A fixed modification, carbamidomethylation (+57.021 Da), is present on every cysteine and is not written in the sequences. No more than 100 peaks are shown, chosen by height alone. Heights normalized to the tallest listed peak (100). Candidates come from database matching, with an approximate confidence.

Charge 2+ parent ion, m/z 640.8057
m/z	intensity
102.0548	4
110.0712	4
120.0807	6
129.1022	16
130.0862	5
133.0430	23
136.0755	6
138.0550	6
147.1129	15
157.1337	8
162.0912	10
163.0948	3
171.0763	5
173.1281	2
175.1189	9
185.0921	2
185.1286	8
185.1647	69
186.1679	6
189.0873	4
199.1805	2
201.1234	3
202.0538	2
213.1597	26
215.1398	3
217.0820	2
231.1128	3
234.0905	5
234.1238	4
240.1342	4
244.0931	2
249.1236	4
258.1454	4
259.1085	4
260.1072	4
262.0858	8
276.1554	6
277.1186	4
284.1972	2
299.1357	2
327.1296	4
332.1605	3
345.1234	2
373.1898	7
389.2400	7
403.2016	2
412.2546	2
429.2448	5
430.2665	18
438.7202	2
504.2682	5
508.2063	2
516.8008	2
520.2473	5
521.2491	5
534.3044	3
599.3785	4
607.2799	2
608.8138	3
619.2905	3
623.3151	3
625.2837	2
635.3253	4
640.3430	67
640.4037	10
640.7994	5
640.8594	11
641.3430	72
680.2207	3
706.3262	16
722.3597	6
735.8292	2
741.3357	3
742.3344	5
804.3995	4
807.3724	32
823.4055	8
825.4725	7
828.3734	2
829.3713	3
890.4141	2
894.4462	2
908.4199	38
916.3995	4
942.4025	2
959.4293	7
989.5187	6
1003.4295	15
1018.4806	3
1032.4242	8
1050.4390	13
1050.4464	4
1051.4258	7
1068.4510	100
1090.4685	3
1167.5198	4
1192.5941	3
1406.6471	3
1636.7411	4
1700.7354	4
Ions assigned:
mz,ion
147.1129,y1
276.1554,y2
389.2400,y3
504.2682,y4
619.2905,y5
706.3262,y6
807.3724,y7
908.4199,y8
1068.4510,y9
1167.5198,y10
213.1597,b2
373.1898,b3
129.1022,y1-H2O
130.0862,y1-NH3
258.1454,y2-H2O
890.4141,y8-H2O
1050.4390,y9-H2O
1051.4258,y9-NH3
185.1647,a2
171.0763,int TS-H2O
189.0873,int TS
234.0905,int CT-CO
260.1072,int VC
262.0858,int CT
102.0548,imm(E)
133.0430,imm(C(cam))
186.1679,a2 isotope
Top hit: LVCTTSDDLEK - 99%
Molecular formula: C52H89N13O22S

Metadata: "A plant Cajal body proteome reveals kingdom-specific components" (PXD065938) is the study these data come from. The sample comes from Nicotiana benthamiana. Sample conditions: material: leaf nuclear fractions and isolated Cajal bodies; extract: fluorescence-activated sorted nuclei and particles, crosslink reversed; method: label-free, Orbitrap Exploris 480, top20 HCD; pooled peak list. Protease: trypsin. Fragment m/z values are singly charged equivalents where a charge could be assigned, and as recorded otherwise.